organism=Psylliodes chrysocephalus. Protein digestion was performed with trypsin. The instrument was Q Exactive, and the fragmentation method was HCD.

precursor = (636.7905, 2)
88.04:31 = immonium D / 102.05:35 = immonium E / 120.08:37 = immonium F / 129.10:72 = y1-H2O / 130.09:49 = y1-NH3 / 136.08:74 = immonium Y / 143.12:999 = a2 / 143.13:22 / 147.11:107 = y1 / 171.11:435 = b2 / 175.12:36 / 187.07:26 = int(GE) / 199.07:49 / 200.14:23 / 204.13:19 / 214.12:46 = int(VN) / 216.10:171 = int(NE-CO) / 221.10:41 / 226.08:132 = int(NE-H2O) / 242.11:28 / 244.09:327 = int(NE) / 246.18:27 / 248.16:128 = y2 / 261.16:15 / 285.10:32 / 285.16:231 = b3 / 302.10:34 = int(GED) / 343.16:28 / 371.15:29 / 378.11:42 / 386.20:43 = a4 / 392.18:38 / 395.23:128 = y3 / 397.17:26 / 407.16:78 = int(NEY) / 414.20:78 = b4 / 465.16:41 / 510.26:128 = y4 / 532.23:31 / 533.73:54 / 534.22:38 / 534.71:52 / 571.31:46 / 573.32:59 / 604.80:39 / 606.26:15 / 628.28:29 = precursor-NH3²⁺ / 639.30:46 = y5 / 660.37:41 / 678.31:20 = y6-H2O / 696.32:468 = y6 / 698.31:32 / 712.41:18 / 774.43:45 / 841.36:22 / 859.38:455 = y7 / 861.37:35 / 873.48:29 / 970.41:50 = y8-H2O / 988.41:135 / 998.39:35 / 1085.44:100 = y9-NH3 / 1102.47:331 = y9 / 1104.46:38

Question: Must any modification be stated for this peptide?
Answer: The answer is no.

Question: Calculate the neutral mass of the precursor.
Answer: It is 1271.566 Da, since (m/z − 1.00728) × 2 gives that value.

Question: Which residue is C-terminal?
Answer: Residue: lysine (K).

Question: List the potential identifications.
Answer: AVNEYGEDFTK
Probability correct: 99%
Other contenders: n/a

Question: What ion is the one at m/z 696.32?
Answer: m/z 696.32, ion y6, the last 6 residues (GEDFTK), charge 1+.